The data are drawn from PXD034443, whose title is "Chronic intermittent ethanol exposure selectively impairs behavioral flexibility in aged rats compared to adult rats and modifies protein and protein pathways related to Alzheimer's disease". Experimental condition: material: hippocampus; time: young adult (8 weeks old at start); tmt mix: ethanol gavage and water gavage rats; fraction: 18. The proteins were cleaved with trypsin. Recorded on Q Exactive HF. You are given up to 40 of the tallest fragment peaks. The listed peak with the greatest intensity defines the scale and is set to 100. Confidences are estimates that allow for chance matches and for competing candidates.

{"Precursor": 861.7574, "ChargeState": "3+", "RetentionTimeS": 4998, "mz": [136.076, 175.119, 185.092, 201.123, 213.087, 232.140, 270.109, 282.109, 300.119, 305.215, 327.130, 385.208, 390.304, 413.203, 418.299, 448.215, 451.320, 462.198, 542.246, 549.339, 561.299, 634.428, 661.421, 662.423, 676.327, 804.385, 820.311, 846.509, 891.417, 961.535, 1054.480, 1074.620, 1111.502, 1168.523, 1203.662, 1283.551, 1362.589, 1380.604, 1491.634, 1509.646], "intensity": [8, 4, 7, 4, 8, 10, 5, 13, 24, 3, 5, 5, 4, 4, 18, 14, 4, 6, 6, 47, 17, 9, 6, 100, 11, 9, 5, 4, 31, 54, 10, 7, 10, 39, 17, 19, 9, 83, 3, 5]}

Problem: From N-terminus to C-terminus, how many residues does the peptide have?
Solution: The peptide has 21 residues.

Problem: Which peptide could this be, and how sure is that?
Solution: (+304.21)-IMIPSDIEPDGGYSQDISEGR
Posterior probability: 99%
Other contenders: none in contention

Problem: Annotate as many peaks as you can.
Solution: [(662.423, "b3"), (1380.604, "y13"), (961.535, "b6"), (549.339, "b2"), (1168.523, "y11"), (891.417, "y8"), (300.119, "internal PSD"), (1283.551, "y12"), (418.299, "b1"), (1203.662, "b8"), (561.299, "y5"), (448.215, "y4"), (282.109, "internal PSD-H2O"), (676.327, "y6"), (1054.480, "y9"), (232.140, "y2"), (1111.502, "y10"), (634.428, "a3"), (1362.589, "y13-H2O"), (804.385, "y7"), (136.076, "immonium Y"), (213.087, "internal PD"), (1074.620, "b7"), (185.092, "internal PS"), (542.246, "internal PSDIE"), (1509.646, "y14"), (327.130, "internal PDGG"), (270.109, "internal PDG"), (390.304, "a1"), (201.123, "internal IS"), (175.119, "y1"), (413.203, "internal IPSD"), (846.509, "b5"), (305.215, "cleaved tag"), (1491.634, "y14-H2O")]

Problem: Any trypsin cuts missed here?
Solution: No missed sites.

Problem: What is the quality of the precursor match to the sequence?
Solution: Calc. m/z 861.7571, error +0.3 ppm.

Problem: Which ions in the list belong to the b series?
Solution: b1, b2, b3, b5, b6, b7 and b8.